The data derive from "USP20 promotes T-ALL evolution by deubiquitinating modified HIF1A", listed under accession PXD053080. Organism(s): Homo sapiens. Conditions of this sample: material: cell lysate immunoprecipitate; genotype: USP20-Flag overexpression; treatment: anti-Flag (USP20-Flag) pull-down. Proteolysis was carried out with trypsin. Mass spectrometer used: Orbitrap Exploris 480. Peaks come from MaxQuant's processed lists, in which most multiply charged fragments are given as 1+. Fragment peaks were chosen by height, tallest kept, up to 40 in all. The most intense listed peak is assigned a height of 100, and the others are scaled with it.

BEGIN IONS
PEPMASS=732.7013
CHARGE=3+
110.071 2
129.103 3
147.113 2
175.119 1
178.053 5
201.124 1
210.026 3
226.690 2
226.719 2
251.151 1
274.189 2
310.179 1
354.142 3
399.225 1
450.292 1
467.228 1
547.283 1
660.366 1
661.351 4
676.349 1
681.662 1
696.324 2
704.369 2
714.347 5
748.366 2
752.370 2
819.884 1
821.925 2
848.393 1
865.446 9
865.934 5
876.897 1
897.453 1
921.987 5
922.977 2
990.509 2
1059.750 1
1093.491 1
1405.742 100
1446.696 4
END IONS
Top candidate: SEHLSVRPQTALEENETQK (0.90)
Modified residues: none | Calculated mass: 2195.0818 Da | Error: +0.1 ppm | Share of listed intensity explained: 16% | Stretches of unproven order: S1-E2, V6-L12, E13-Q18
Peak annotations:
immonium H	110.071
y1-H2O	129.103
y1	147.113
b3	354.142
b4	467.228
b12²⁺	660.366
y14²⁺	821.925
y15²⁺	865.446
y16²⁺	921.987
y17²⁺	990.509